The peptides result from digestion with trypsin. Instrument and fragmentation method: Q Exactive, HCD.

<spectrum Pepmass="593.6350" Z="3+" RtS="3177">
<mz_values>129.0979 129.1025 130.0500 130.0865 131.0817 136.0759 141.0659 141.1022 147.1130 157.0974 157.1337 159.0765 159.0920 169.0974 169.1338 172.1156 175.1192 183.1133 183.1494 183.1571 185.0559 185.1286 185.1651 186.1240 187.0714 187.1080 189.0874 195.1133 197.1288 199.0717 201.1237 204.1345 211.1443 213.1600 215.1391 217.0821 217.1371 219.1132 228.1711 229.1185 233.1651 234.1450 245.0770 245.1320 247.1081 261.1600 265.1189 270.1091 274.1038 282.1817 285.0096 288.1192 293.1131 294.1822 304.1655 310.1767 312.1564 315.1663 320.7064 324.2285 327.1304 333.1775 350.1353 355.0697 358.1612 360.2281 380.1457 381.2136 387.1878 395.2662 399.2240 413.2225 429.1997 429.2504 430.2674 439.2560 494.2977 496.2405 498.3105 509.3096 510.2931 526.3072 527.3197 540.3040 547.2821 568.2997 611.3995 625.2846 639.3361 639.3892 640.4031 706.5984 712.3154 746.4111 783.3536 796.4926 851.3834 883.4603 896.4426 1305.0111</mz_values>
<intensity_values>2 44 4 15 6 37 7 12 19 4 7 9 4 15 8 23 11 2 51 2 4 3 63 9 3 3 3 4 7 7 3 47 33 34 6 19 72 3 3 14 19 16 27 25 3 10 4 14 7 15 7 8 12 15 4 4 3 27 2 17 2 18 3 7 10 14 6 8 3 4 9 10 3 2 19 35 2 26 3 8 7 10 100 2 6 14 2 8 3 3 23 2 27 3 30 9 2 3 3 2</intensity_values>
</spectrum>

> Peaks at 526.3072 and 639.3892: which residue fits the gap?
Between the peaks lies a gap of 113.0820, matching leucine or isoleucine (L/I), for which the residue mass is 113.0841.

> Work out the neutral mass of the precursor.
It comes to 1777.883 Da, via (m/z − 1.00728) × 3.

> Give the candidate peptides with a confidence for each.
MIAPILDEIASEYEGK [99%]

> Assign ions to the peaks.
129.1025 [y1-H2O]; 130.0865 [y1-NH3]; 136.0759 [immonium Y]; 147.1130 [y1]; 186.1240 [y2-H2O]; 187.1080 [y2-NH3]; 204.1345 [y2]; 217.1371 [a2]; 245.1320 [b2]; 270.1091 [int ASE-H2O]; 282.1817 [int IAP]; 288.1192 [int ASE]; 315.1663 [y3-H2O]; 324.2285 [int PIL]; 333.1775 [y3]; 350.1353 [int YEG]; 358.1612 [int LDE]; 380.1457 [int SEY]; 395.2662 [int IAPI]; 413.2225 [b4]; 429.1997 [int DEIA]; 439.2560 [int PILD]; 496.2405 [y4]; 498.3105 [a5]; 526.3072 [b5]; 568.2997 [int PILDE]; 611.3995 [a6]; 625.2846 [y5]; 639.3892 [b6]; 712.3154 [y6]; 783.3536 [y7]; 883.4603 [b8]; 896.4426 [y8]

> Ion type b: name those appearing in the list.
b2, b4, b5, b6 and b8.